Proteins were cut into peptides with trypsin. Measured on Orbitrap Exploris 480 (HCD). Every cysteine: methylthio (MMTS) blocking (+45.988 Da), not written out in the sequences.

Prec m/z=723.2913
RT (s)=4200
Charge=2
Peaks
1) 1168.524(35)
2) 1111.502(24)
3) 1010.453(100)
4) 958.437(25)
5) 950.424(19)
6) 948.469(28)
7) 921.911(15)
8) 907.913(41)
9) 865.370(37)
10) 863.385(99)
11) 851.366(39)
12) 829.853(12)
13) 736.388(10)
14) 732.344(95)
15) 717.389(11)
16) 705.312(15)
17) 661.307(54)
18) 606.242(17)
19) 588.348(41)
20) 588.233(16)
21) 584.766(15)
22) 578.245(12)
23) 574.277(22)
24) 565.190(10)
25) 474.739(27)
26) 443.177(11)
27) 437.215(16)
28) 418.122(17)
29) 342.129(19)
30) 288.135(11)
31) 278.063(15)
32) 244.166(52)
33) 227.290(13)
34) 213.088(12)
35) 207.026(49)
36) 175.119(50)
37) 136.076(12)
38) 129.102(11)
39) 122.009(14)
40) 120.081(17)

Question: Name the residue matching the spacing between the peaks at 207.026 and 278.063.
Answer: A difference of 71.037 is observed; it matches alanine (A), residue mass 71.037.

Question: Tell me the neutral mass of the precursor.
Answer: 1444.568 Da = 2 × (m/z − 1.00728).

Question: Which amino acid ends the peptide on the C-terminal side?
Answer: Arginine (R).

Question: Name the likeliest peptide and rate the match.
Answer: CGAGTFMASHFDR
Estimated probability: 99%
Other contenders: none found

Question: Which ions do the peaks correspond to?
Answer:
y(1) 175.119
y(3) 437.215
y(4) 574.277
y(5) 661.307
y(6) 732.344
y(7) 863.385
y(8) 1010.453
y(9) 1111.502
y(10) 1168.524
y(10)^2 584.766
b(2) 207.026
b(3) 278.063
b(5)-18 418.122
b(6)-18 565.190
a(1) 122.009
imm F 120.081

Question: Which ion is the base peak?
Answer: Ion y(8) is the peak at m/z 1010.453: the last 8 residues (FMASHFDR), charge 1+.